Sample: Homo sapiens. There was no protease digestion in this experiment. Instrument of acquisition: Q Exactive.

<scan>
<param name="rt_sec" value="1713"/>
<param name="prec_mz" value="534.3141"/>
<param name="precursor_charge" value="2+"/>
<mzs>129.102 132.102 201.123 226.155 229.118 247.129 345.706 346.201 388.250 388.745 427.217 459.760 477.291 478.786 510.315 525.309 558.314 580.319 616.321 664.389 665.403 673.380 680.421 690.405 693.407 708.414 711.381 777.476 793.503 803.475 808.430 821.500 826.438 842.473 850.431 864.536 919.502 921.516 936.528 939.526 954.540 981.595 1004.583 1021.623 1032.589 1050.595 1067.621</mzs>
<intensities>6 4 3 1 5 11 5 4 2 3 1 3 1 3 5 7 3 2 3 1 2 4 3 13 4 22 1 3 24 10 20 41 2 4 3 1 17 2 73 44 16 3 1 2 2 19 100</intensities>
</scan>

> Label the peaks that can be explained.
{"132.102": "y1", "247.129": "y2", "558.314": "y5", "842.473": "y7", "939.526": "y8", "226.155": "b2", "510.315": "b4", "708.414": "b6", "821.500": "b7", "936.528": "b8", "229.118": "y2-H2O", "921.516": "y8-H2O", "690.405": "b6-H2O", "345.706": "b6-H2O++", "346.201": "b6-NH3++", "919.502": "b8-NH3", "459.760": "b8-H2O++", "680.421": "a6", "793.503": "a7", "525.309": "p-H2O++", "1067.621": "p", "427.217": "int(PTID)", "580.319": "int(PRQPT)", "693.407": "int(PRQPTI)"}

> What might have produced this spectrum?
1. KPRQPTIDL	almost certain

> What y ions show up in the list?
y1, y2, y5, y7 and y8.

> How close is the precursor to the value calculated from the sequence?
The m/z should be 534.3140 in theory, so the error is +0.1 ppm.